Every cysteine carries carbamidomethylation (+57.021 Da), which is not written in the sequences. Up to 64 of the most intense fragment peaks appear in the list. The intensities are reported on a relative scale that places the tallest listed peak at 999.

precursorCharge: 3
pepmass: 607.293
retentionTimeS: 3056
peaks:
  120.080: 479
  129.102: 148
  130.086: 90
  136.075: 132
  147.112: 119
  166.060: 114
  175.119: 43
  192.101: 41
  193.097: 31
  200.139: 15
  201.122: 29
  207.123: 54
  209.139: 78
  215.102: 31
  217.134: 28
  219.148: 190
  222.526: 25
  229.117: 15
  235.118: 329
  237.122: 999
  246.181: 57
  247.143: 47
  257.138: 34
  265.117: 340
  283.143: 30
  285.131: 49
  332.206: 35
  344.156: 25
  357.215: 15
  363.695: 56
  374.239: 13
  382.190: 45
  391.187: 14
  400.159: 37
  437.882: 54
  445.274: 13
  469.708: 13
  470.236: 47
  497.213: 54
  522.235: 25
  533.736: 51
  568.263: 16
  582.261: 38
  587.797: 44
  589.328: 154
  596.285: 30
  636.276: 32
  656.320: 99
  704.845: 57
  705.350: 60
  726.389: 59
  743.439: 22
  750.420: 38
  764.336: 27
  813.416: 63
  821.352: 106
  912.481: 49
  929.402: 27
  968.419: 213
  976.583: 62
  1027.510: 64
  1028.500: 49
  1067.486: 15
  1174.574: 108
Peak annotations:
147.112  y1
246.181  y2
374.239  y3
445.274  y4
589.328  y6
726.389  y7
363.695  y7^2
813.416  y8
912.481  y9
1027.510  y10
1174.574  y11
587.797  y11^2
656.320  y12^2
704.845  y13^2
470.236  y13^3
265.117  b2
129.102  y1-18
130.086  y1-17
357.215  y3-17
237.122  a2
207.123  PH-28 internal
215.102  DV internal
235.118  PH internal
257.138  HF-28 internal
285.131  HF internal
344.156  GSAQ internal
400.159  HFD internal
497.213  PHFD internal
120.080  immonium F
136.075  immonium Y
705.350  y13^2 isotope
Interpretation: TYFPHFDVSHGSAQVK
Certainty: secure
Theoretical neutral mass: 1818.8689 Da | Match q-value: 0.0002
Looks chimeric with: FVFGQNMSER, charge 2, m/z 607.78; its peaks: y1 175.119, b2 247.143, y5 636.276, y6 764.336, y7 821.352, y8 968.419, y9 1067.486

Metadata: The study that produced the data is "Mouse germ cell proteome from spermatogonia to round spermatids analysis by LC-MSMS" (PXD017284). Sampled organism(s): Mus musculus. The sample: material: male germ cells; fraction: fraction 4. Digestion: trypsin. Data were collected with HCD fragmentation on Q Exactive HF.